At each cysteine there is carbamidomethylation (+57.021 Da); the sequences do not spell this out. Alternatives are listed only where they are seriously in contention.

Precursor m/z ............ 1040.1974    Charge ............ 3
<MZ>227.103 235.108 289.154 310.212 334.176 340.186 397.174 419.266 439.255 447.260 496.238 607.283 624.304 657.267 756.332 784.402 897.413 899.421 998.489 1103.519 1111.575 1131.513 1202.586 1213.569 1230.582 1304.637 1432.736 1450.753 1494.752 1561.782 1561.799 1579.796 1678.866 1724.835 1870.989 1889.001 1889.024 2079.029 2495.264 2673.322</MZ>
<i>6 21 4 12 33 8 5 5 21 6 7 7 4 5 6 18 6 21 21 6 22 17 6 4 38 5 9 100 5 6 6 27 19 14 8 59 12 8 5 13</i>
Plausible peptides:
- YAVICQEN[-17.0265]GLVPIVEPEILVDGSHDIQK: doubtful
- YAVICQ[-17.0265]ENGLVPIVEPEILVDGSHDIQK: doubtful
The fragments leave the site open.
Neutral mass: 3117.570 Da
Annotated peaks for the leading candidate:
784.402,y7
899.421,y8
998.489,y9
1111.575,y10
1450.753,y13
1579.796,y14
1678.866,y15
1889.001,y17
235.108,b2
334.176,b3
447.260,b4
1131.513,b10
1230.582,b11
1432.736,y13-H2O
1561.782,y14-H2O
1870.989,y17-H2O
2495.264,y23-NH3
419.266,a4
1103.519,a10
1202.586,a11
227.103,int. EP
310.212,int. LVP
340.186,int. PEI
397.174,int. EN[-17.0265]GL
439.255,int. PIVE

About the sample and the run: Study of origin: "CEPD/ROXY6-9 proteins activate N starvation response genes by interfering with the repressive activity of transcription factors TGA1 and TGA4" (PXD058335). Sample organism: Arabidopsis thaliana. Sample details: strain: Col-0; material: root; treatment: biotin 150 µM, 1 h; extract: streptavidin pull-down of biotinylated proteins. Cleaved with trypsin. The instrument in this experiment was Q Exactive HF. Peaks come from MaxQuant's processed lists, in which most multiply charged fragments are given as 1+.